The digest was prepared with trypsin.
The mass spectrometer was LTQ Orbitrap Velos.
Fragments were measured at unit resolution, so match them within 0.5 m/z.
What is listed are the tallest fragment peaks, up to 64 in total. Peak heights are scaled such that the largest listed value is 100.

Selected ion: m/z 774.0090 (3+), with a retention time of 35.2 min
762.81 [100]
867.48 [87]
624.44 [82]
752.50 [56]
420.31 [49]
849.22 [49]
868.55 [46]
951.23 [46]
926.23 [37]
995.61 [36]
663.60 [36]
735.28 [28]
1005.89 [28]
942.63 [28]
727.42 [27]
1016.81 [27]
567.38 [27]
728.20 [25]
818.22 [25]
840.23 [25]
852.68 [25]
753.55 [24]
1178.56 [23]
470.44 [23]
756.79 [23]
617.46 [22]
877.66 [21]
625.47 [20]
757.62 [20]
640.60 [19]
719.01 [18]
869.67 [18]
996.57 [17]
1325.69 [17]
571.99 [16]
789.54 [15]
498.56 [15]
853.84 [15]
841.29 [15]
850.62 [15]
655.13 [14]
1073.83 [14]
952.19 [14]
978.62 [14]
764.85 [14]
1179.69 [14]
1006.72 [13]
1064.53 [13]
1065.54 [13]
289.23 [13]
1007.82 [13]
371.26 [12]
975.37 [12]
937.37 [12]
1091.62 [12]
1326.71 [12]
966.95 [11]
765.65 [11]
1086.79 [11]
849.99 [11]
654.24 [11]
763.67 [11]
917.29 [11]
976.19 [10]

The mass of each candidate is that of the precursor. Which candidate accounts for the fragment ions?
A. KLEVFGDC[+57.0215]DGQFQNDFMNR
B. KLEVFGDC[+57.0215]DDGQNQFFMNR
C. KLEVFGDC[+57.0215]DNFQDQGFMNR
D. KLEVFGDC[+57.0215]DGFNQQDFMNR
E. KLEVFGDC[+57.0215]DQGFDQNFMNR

KLEVFGDC[+57.0215]DNFQDQGFMNR, option C. Matched fragment ions of the b and y series: 17 for A, 16 for B, 26 for C, 15 for D and 17 for E.

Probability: 99%
Annotation: 289.23 (y2) | 420.31 (y3) | 567.38 (y4) | 624.44 (y5) | 752.50 (y6) | 867.48 (y7) | 995.61 (y8) | 498.56 (y8(2+)) | 571.99 (y9(2+)) | 852.68 (y14(2+)) | 926.23 (y15(2+)) | 975.37 (y16(2+)) | 371.26 (b3) | 470.44 (b4) | 617.46 (b5) | 789.54 (b7) | 1178.56 (b10) | 1325.69 (b11) | 663.60 (b11(2+)) | 727.42 (b12(2+)) | 849.22 (b14(2+)) | 877.66 (b15(2+)) | 951.23 (b16(2+)) | 1016.81 (b17(2+)) | 1073.83 (b18(2+)) | 1064.53 (b9 or b18-H2O(2+)) | 625.47 (y5 isotope) | 753.55 (y6 isotope) | 868.55 (y7 isotope) | 996.57 (y8 isotope) | 1179.69 (b10 isotope) | 1326.71 (b11 isotope)